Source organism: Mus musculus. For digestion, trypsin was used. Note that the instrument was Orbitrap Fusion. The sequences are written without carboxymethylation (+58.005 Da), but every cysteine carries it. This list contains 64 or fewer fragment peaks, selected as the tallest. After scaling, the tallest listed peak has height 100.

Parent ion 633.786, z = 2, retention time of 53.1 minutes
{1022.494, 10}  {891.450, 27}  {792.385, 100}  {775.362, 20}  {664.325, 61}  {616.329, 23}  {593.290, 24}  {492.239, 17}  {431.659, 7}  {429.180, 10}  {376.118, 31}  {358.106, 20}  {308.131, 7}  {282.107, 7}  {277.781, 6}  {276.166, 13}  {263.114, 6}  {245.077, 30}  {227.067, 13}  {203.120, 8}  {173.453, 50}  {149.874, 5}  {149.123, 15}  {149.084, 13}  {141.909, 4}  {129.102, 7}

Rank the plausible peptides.
EDMVQATSETR
Match confidence: 0.99
Not ruled out: none

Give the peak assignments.
276.17 = y2 | 492.24 = y4 | 593.29 = y5 | 664.33 = y6 | 792.39 = y7 | 891.45 = y8 | 1022.49 = y9 | 245.08 = b2 | 376.12 = b3 | 775.36 = y7-NH3 | 227.07 = b2-H2O | 358.11 = b3-H2O

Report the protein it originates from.
Integrin alpha-2 (Itga2, Q62469), residues 230 to 240.